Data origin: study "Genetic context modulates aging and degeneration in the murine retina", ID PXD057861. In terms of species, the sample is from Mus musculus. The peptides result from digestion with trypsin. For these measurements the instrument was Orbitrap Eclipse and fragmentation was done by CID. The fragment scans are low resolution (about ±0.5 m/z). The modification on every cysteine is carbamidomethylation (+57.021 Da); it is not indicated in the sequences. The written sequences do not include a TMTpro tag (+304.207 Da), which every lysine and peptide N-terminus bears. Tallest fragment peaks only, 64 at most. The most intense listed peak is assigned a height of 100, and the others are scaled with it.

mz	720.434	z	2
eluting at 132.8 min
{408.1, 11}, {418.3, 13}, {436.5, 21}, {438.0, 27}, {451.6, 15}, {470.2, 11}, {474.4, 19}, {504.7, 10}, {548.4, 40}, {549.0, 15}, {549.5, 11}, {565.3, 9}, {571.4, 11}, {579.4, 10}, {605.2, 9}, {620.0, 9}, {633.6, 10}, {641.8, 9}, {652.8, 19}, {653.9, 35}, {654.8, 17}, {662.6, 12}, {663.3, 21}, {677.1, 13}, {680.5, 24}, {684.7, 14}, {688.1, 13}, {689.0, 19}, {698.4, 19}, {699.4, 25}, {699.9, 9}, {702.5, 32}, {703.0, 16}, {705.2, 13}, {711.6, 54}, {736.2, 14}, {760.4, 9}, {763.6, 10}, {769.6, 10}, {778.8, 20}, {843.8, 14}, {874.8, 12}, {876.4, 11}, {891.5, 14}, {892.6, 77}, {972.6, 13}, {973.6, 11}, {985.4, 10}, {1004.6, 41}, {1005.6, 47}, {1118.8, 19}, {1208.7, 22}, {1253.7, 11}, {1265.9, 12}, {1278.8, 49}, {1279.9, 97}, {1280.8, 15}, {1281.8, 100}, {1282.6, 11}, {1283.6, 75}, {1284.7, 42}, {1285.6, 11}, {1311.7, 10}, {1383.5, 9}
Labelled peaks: 418.3 is y3-NH3+, 436.5 is b1+, 548.4 is y4+, 662.6 is b3+, 711.6 is parent-H2O++, 763.6 is b4+, 891.5 is y7+, 892.6 is b5+, 1004.6 is y8+, 1005.6 is b6+, 1118.8 is b7+, 1265.9 is b8+
Best match: MILTEILFR
How sure: 99%
Mods: only the fixed ones | Elemental formula: C61[13C]7H115N13[15N]2O16S | Calculated mass: 1438.8542 Da | Matched intensity: 26% | Cleavages seen: 8 of 8 | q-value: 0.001 | Species: Mus musculus | Cleavage: one end was not made by the enzyme | Order not fixed by the main ion series: none